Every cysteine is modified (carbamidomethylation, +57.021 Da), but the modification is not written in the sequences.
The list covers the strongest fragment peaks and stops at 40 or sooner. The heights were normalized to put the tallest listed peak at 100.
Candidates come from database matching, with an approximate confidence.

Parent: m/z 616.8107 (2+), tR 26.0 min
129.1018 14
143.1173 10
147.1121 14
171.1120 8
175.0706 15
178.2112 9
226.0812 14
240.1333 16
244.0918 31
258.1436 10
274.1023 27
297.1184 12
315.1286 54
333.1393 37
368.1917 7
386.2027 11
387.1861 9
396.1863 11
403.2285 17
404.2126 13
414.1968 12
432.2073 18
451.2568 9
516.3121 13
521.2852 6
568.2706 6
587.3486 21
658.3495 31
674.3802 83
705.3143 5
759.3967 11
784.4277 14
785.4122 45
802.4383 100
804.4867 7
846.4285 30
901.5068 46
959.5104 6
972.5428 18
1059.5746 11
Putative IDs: {"SGEISTPLGSER": 0.90}
Mods: none
Precursor mass error: +1.9 ppm
Intensity explained: 14%
Bond coverage: 4 of 11
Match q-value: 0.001
Observed mass: 1231.607 Da
Residues whose order the peaks leave open: S1-E3, P7-R12
Peaks accounted for:
129.1018 14 n/a
143.1173 10 n/a
147.1121 14 n/a
171.1120 8 n/a
175.0706 15 n/a
178.2112 9 n/a
226.0812 14 n/a
240.1333 16 n/a
244.0918 31 n/a
258.1436 10 n/a
274.1023 27 b_3
297.1184 12 n/a
315.1286 54 n/a
333.1393 37 n/a
368.1917 7 n/a
386.2027 11 n/a
387.1861 9 b_4
396.1863 11 n/a
403.2285 17 n/a
404.2126 13 n/a
414.1968 12 n/a
432.2073 18 n/a
451.2568 9 n/a
516.3121 13 n/a
521.2852 6 n/a
568.2706 6 n/a
587.3486 21 n/a
658.3495 31 y_6
674.3802 83 n/a
705.3143 5 n/a
759.3967 11 y_7
784.4277 14 n/a
785.4122 45 n/a
802.4383 100 n/a
804.4867 7 n/a
846.4285 30 y_8
901.5068 46 n/a
959.5104 6 y_9
972.5428 18 n/a
1059.5746 11 n/a
Probable second peptide in the scan: SSSAVQSALNAAK, charge 2, m/z 617.33; its peaks: y_1 147.1121, b_2 175.0706, b_4 333.1393, y_4 403.2285, b_5 432.2073, y_5 516.3121, y_6 587.3486, y_7 674.3802, y_8 802.4383, y_9 901.5068, y_10 972.5428, y_11 1059.5746

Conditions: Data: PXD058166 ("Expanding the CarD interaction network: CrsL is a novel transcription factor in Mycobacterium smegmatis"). Sample: Mycolicibacterium smegmatis. Recorded for this sample: material: cells; genotype: ApeB-FLAG; treatment: anhydrotetracycline induction; dose: 10 ng/mL anhydrotetracycline; time: stationary phase (24 h); medium: Middlebrook 7H9 with 0.2% glycerol and 0.05% Tween 80; extract: anti-FLAG immunoprecipitation eluate. Peptides were generated by digestion with trypsin. The instrument was Orbitrap Fusion Lumos, and the fragmentation method was HCD.